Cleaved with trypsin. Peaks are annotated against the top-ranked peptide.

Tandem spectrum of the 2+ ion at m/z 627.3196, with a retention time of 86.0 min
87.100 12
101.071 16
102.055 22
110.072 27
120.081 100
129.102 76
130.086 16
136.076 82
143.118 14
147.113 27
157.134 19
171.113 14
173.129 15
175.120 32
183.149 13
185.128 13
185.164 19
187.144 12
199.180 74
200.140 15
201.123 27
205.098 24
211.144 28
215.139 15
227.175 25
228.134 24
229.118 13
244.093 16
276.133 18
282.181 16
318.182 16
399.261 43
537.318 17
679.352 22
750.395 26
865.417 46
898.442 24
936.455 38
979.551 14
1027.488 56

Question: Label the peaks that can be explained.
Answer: y1 175.120; y6 679.352; y7 750.395; y8 865.417; y9 936.455; b2 205.098; b3 318.182; internal-DAG 244.093; imm F 120.081; imm Y 136.076

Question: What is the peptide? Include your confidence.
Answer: FGLADAGNIYGR
Estimated confidence: 99%

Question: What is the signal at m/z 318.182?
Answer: m/z 318.182, ion b3, the first 3 residues (FGL), charge 1+.

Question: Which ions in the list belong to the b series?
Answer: b2 and b3.

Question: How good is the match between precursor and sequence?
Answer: Expected m/z 627.3173; deviation +3.7 ppm.

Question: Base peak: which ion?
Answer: The identity of the m/z 120.081 peak is imm F: the immonium ion of phenylalanine.